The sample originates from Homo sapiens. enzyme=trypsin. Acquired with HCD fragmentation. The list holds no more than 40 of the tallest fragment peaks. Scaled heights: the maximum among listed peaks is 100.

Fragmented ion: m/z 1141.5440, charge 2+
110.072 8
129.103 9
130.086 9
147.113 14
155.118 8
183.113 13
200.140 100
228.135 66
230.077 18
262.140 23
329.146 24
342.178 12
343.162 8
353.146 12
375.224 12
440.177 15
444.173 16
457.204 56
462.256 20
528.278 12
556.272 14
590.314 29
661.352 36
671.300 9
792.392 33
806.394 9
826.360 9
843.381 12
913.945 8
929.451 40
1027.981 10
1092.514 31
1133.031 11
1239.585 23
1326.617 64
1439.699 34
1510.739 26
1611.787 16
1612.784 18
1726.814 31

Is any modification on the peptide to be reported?
None.

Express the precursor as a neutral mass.
2281.073 Da, i.e. (m/z − 1.00728) × 2.

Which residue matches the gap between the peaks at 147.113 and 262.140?
The gap amounts to 115.027; the matching residue is aspartate (D) at residue mass 115.027.

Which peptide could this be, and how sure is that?
NINDVDTALSFYHMAGASLDK
Certainty: 99%

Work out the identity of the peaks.
* 147.113 = y1+
* 262.140 = y2+
* 375.224 = y3+
* 462.256 = y4+
* 590.314 = y6+
* 661.352 = y7+
* 792.392 = y8+
* 929.451 = y9+
* 1092.514 = y10+
* 1239.585 = y11+
* 1326.617 = y12+
* 1439.699 = y13+
* 1510.739 = y14+
* 1611.787 = y15+
* 806.394 = y15++
* 1726.814 = y16+
* 1027.981 = y19++
* 228.135 = b2+
* 342.178 = b3+
* 457.204 = b4+
* 556.272 = b5+
* 671.300 = b6+
* 843.381 = b8+
* 129.103 = y1-H2O+
* 130.086 = y1-NH3+
* 440.177 = b4-NH3+
* 826.360 = b8-NH3+
* 200.140 = a2+
* 528.278 = a5+
* 1133.031 = prec-NH3++
* 230.077 = internal ND
* 329.146 = internal NDV
* 343.162 = internal IND
* 444.173 = internal NDVD
* 110.072 = immonium H
* 1612.784 = y15+ isotope

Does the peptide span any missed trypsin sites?
None.

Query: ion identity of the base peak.
m/z 200.140 is due to a2+, that is, the first 2 residues (NI), charge 1+, minus CO.

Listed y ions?
y1, y2, y3, y4, y6, y7, y8, y9, y10, y11, y12, y13, y14, y15, y16 and y19.

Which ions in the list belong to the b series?
b2, b3, b4, b5, b6 and b8.